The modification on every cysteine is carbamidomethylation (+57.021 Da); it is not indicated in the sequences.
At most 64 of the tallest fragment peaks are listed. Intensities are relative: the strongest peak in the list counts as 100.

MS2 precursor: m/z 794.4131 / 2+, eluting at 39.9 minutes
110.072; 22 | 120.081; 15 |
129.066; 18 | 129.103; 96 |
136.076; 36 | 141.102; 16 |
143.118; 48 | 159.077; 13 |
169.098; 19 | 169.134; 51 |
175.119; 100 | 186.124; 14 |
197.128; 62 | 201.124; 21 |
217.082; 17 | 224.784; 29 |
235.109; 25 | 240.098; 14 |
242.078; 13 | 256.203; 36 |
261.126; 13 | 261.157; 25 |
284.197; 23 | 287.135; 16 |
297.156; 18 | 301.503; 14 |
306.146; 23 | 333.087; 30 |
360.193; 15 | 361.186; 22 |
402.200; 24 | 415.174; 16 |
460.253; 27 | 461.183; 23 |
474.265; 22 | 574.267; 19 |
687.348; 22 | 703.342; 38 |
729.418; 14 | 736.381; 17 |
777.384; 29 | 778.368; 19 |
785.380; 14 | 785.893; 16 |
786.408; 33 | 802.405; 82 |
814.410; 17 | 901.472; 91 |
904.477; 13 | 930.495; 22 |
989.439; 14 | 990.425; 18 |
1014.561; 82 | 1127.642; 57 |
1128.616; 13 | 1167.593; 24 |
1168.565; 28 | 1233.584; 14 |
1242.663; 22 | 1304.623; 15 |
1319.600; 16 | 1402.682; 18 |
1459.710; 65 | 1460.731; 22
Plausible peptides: {"KGCDLLVVNEVGER": 0.99}
PTMs: only the fixed ones
Mass error: +1.9 ppm
Share of listed intensity explained: 44%
Backbone bonds with an ion: 11 of 13
Stretches of unproven order: N9-E10, G12-E13
Peak identities:
* 175.119 = y1
* 901.472 = y8
* 802.405 = y7
* 1014.561 = y9
* 1459.710 = y13
* 1127.642 = y10
* 703.342 = y6
* 786.408 = b7
* 333.087 = GCD internal
* 460.253 = y4
* 461.183 = b4
* 361.186 = y3
* 1242.663 = y11
* 687.348 = b6
* 574.267 = b5
* 169.098 = b2-NH3
* 1402.682 = y12
* 287.135 = y2-NH3
* 785.893 = p-NH3++
* 186.124 = b2
* 785.380 = y7-NH3

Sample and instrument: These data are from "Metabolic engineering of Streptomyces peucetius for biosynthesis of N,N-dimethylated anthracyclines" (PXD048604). Taxon: Streptomyces peucetius subsp. caesius. Proteolytic enzyme: trypsin. Instrument: Q Exactive HF; fragmentation: HCD.